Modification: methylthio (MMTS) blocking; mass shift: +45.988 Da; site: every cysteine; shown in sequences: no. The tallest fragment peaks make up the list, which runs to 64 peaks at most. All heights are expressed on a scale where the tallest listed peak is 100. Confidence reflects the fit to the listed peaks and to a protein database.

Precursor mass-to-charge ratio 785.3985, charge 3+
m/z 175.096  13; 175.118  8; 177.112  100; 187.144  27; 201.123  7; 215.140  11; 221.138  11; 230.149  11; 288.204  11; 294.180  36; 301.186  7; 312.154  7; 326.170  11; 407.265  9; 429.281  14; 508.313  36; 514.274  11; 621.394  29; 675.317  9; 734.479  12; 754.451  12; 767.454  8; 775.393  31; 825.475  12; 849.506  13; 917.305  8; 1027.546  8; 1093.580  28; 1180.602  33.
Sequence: KATKPEVASDM(+15.99)SDEDIITIFK
Confidence in the match: confident
PTMs: oxidation on M11 | Elemental formula: C102H168N24O37S | Calculated mass: 2353.1723 Da | Error: +0.6 ppm | Backbone bonds with an ion: 13 of 20 | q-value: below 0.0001 | Organism: Saccharomyces cerevisiae | Observed mass: 2353.174 Da | Residues whose order the peaks leave open: K1-T3, P5-V7, S9-D10, D13-E14, F20-K21
Peak identities: 187.144 is int IT-CO, 215.140 is int IT, 230.149 is int TK, 294.180 is y2+, 301.186 is b3+, 326.170 is int PEV, 407.265 is y3+, 429.281 is b4+, 508.313 is y4+, 514.274 is b10++, 621.394 is y5+, 734.479 is y6+, 754.451 is b7+, 825.475 is b8+, 849.506 is y7+, 1027.546 is b10+, 1093.580 is y9+, 1180.602 is y10+

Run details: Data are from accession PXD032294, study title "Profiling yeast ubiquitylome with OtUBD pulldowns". The material is from Saccharomyces cerevisiae. Protease for the digest: trypsin. Instrument = Q Exactive.